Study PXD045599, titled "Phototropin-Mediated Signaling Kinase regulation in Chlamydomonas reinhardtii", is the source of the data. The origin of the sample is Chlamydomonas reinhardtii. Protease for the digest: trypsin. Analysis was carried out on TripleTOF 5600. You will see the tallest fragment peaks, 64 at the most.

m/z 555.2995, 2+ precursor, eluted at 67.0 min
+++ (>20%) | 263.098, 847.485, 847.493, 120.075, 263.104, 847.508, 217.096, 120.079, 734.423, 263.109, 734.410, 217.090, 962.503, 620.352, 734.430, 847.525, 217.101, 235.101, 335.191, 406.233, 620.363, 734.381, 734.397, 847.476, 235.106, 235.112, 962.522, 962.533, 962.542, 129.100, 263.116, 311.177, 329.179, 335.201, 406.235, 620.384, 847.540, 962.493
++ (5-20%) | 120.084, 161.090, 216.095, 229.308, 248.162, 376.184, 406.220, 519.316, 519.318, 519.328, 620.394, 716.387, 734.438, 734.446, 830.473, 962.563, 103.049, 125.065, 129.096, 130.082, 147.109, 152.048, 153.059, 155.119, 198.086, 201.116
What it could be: {"FDLNTLASTK": "high, 99%"}
Molecular formula: C49H80N12O17
Error: +7.2 ppm
Matched intensity: 27%
Cleavages seen: 8 of 9
Protein: Oxygen-evolving enhancer protein 3, chloroplastic (PSBQ, P12852)
Protein positions: 137-146
Protein's organism: Chlamydomonas reinhardtii
Neutral mass: 1108.584 Da
Order not fixed by the main ion series: T9-K10
Fragment ions: {"imm. F": 120.08, "a2+": 235.11, "y2+": 248.16, "b2+": 263.10, "y3+": 335.19, "b3+": 376.18, "y4+": 406.23, "y5+": 519.32, "y6+": 620.36, "y7-H2O+": 716.39, "y7+": 734.41, "y8-NH3+": 830.47, "y8+": 847.49, "y9+": 962.52}